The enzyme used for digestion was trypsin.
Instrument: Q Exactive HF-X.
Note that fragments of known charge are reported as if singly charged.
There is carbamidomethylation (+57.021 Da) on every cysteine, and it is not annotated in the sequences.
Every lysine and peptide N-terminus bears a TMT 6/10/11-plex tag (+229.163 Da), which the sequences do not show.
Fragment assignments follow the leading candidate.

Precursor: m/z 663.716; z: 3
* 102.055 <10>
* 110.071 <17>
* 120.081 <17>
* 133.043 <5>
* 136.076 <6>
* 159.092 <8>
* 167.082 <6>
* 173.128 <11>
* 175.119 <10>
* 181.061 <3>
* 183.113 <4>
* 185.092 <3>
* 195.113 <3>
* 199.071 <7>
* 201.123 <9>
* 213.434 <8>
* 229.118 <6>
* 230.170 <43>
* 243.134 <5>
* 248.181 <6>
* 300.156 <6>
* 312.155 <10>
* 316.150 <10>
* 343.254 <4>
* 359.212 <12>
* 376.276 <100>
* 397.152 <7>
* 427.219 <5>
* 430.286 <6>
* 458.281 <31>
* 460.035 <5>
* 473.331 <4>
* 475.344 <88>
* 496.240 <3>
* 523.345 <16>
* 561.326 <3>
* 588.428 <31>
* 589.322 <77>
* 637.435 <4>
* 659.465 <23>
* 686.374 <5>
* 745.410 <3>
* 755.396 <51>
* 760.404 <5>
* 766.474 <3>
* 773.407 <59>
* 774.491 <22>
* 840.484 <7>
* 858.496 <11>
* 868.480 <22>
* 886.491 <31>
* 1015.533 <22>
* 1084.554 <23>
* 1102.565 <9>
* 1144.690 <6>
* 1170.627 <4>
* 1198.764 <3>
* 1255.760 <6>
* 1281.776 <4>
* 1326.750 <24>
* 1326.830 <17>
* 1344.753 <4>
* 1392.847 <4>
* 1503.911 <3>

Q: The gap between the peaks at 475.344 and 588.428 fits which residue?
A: Observed 113.084, residue mass 113.084, matched to leucine or isoleucine (L/I).

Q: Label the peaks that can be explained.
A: 102.06 [immonium E] | 167.08 [internal PS-18] | 173.13 [internal SI-28] | 183.11 [internal SI-18] | 185.09 [internal PS] | 201.12 [internal SI] | 229.12 [internal LD] | 230.17 [cleaved tag] | 243.13 [internal IQ(+0.98)] | 300.16 [internal LDA] | 316.15 [internal SLD] | 359.21 [b(1)] | 376.28 [y(1)] | 427.22 [internal PSIQ(+0.98)] | 430.29 [a(2)] | 458.28 [b(2)] | 475.34 [y(2)] | 561.33 [a(3)] | 588.43 [y(3)] | 589.32 [b(3)] | 659.47 [y(4)] | 686.37 [b(4)] | 745.41 [a(5)] | 755.40 [b(5)-18] | 773.41 [b(5)] | 774.49 [y(5)] | 858.50 [a(6)] | 868.48 [b(6)-18] | 886.49 [b(6)] | 1015.53 [b(7)] | 1084.55 [b(8)-18] | 1102.57 [b(8)]

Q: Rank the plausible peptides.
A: EVMPSIQ(+0.98)SLDALVK (confidence 99%)